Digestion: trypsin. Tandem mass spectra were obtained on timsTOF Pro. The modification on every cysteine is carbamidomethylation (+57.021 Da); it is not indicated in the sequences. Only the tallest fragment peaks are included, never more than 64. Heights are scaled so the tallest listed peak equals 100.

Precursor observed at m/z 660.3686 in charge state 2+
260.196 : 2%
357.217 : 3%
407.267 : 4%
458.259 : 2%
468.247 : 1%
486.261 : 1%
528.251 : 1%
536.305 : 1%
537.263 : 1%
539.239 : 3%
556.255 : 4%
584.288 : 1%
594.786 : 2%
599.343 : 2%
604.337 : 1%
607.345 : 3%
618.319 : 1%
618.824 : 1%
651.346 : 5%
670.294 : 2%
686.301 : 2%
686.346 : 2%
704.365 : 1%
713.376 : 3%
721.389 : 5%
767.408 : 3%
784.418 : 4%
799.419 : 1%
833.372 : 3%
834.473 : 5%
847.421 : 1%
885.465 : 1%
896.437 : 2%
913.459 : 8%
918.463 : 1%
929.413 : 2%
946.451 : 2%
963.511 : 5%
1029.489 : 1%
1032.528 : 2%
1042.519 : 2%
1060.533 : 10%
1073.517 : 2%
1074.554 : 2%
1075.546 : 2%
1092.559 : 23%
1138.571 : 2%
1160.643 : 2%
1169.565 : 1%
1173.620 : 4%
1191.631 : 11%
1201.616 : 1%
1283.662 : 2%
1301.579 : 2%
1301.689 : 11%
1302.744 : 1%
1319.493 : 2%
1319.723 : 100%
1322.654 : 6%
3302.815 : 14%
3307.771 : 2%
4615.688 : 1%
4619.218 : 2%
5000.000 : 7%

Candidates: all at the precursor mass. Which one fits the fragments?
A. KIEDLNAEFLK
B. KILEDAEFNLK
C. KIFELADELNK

The answer is KIEDLNAEFLK, option A. Matching the b and y ions to the spectrum gives 14 for A, 7 for B and 3 for C.

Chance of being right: 0.85
Competing matches: KIDELNAEFLK [0.15]
Explained peaks, taking the likeliest candidate:
- 260.20: y2
- 407.27: y3
- 458.26: a4
- 468.25: b4-H2O
- 486.26: b4
- 536.31: y4
- 599.34: b5
- 607.35: y5
- 651.35: parent-H2O++
- 704.37: y6-NH3
- 713.38: b6
- 721.39: y6
- 767.41: b7-NH3
- 784.42: b7
- 834.47: y7
- 885.47: a8
- 896.44: b8-NH3
- 913.46: b8
- 1042.52: b9-H2O
- 1060.53: b9
- 1173.62: b10
- 1191.63: y10
- 1319.72: parent